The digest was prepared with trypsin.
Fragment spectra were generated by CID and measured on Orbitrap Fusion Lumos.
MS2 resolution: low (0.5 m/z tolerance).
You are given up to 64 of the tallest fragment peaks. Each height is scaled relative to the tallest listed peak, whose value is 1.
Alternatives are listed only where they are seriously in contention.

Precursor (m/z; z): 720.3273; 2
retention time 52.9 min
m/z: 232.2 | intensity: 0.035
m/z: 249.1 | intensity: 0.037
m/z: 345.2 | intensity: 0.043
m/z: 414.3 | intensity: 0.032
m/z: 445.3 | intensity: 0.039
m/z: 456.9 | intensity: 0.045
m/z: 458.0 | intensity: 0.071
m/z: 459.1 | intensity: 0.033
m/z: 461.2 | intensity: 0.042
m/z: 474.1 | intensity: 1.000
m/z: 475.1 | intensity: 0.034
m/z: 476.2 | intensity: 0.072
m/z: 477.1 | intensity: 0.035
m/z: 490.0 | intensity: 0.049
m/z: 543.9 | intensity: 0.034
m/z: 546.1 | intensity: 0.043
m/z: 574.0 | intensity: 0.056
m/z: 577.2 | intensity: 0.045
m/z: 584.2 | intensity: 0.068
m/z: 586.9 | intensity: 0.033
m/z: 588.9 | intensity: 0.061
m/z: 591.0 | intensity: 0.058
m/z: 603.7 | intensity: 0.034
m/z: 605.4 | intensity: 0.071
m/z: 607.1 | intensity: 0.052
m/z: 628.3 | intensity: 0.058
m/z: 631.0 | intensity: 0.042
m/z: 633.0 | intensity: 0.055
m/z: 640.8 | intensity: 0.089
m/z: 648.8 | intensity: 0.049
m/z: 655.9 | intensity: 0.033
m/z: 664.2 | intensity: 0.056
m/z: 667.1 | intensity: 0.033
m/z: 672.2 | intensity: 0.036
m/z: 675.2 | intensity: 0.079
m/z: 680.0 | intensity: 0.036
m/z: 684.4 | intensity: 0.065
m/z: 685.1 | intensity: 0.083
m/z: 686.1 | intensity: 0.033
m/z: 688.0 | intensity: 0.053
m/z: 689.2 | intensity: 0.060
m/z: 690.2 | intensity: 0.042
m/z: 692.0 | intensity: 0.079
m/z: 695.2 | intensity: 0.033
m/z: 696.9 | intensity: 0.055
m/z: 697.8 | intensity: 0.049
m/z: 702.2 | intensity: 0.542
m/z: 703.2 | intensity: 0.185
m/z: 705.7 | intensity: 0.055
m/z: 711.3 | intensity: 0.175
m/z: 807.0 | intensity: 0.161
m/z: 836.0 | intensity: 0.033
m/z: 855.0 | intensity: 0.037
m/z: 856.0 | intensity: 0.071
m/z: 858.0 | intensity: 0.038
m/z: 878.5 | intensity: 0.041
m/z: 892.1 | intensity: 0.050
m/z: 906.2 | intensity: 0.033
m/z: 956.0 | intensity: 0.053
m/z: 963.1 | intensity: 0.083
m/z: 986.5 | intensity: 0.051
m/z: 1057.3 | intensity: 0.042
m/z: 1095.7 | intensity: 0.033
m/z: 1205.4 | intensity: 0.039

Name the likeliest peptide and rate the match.
SM[Oxidation]ELGVSEDMLGR (0.98)

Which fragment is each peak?
458.0 [y4-H2O], 476.2 [y4], 574.0 [y5-NH3], 591.0 [y5], 633.0 [b6], 702.2 [b7-H2O], 703.2 [b7-H2O M+1], 711.3 [precursor-H2O^2+], 807.0 [y7], 906.2 [y8], 963.1 [y9], 1205.4 [y11]